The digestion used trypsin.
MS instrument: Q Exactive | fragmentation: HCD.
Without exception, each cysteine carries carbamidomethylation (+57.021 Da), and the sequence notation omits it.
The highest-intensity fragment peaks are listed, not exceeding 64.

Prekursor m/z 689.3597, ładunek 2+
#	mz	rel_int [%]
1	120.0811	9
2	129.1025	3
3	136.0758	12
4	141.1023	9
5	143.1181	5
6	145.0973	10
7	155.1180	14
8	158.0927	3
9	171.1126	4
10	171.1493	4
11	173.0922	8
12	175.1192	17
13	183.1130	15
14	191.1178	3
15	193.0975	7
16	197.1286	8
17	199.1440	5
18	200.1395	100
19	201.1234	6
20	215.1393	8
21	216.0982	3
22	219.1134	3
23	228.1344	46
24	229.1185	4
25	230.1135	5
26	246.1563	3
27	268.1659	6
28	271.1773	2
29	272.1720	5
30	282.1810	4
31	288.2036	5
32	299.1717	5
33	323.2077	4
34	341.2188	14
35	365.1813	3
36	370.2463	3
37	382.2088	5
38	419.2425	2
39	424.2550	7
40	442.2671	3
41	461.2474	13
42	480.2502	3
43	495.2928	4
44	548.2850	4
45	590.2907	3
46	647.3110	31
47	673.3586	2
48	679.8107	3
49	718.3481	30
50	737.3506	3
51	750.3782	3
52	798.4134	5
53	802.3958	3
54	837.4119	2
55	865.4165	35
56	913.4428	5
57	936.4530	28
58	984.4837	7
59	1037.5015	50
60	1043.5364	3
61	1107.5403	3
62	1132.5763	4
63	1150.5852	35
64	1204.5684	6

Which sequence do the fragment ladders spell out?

Converting the precursor at m/z 689.3597 (2+) to neutral mass gives 1376.705 Da.

The y ladder begins at 19.018 (water plus a proton) and is read from the C-terminus:
y1 175.1192: +156.1014 = R
y2 246.1563: +71.0371 = A
y4 461.2474: +215.0911 = a gap that fits N + T, or Q + S (order open)
y5 590.2907: +129.0433 = E
y6 647.3110: +57.0203 = G
y7 718.3481: +71.0371 = A
y8 865.4165: +147.0684 = F
y9 936.4530: +71.0365 = A
y10 1037.5015: +101.0485 = T
y11 1150.5852: +113.0837 = L/I
Final y -> MH+: 227.13 = a gap that fits A + R, or L/I + N, or Q + V (order open)

Reading from the N-terminal end, the b series starts at a proton (1.007):
b2 228.1344: +227.1271 = a gap that fits A + R, or L/I + N, or Q + V (order open)
b3 341.2188: +113.0844 = L/I
b4 442.2671: +101.0483 = T

The steps fix [227.1271 Da]LTAFAGE[215.0911 Da]AR, where a mass stands for residues that they leave open. I and L are not distinguished.

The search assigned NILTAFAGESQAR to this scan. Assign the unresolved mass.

NI accounts for the 227.1271 gap (calc. 227.127).
SQ accounts for the 215.0911 gap (calc. 215.091).
Peptide mass: 1376.705 Da (calculated).

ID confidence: 0.99
Ions assigned:
immonium F 120.0811
internal TA-CO 145.0973
y1-NH3 158.0927
internal TA 173.0922
y1 175.1192
internal AF-CO 191.1178
internal LT-H2O 197.1286
a2 200.1395
internal LT 215.1393
internal SQ 216.0982
internal AF 219.1134
b2 228.1344
y2 246.1563
b3-H2O 323.2077
b3 341.2188
b4-H2O 424.2550
b4 442.2671
y4 461.2474
b5-H2O 495.2928
y5 590.2907
y6 647.3110
y7 718.3481
y8 865.4165
y9 936.4530
y10 1037.5015
y11 1150.5852